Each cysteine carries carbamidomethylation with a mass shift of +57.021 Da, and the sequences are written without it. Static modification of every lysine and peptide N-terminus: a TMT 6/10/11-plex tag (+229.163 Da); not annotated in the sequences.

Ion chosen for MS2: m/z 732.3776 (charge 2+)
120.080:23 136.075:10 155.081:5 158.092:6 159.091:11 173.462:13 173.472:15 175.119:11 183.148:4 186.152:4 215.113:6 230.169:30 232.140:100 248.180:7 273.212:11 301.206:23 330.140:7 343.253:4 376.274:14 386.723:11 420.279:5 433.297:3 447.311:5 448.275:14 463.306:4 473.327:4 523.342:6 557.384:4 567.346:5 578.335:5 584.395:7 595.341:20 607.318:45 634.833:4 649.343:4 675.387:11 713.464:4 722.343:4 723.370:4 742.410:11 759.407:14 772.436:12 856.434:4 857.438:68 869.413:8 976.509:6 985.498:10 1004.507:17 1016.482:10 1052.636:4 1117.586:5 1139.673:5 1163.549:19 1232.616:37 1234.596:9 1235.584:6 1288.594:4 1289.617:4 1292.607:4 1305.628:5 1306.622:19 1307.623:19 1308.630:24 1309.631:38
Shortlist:
1) AFFFDFLDGR (confidence 0.99)
Formula: C69[13C]4H99N14[15N]O17 | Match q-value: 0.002 | Protein: CDP-diacylglycerol--serine O-phosphatidyltransferase (CTHT_0048810, G0SB42) | Termini: one end was not made by the enzyme | Stretches of unproven order: none
Annotation: immonium F = 120.080 | y1-NH3 = 158.092 | y1 = 175.119 | y2-NH3 = 215.113 | cleaved tag = 230.169 | y2 = 232.140 | a1 = 273.212 | b1 = 301.206 | y3-NH3 = 330.140 | a2 = 420.279 | b2 = 448.275 | a3 = 567.346 | b3 = 595.341 | y5 = 607.318 | y6 = 722.343 | parent-H2O 2+ = 723.370 | b4 = 742.410 | b5 = 857.438 | y7 = 869.413 | a6 = 976.509 | b6 = 1004.507 | y8 = 1016.482 | b7 = 1117.586 | y9 = 1163.549 | b8 = 1232.616

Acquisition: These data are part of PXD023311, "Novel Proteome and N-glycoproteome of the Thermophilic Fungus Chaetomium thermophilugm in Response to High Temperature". Organism(s): Thermochaetoides thermophila. Experimental condition: strain: CGMCC 3.17990; material: mycelium; medium: CCM medium; time: 3 days growth; temperature: 30, 50 and 55 °C mixed in one TMT set; fraction: 18. Protease used: trypsin. The instrument in this experiment was Q Exactive Plus; ions were fragmented by HCD.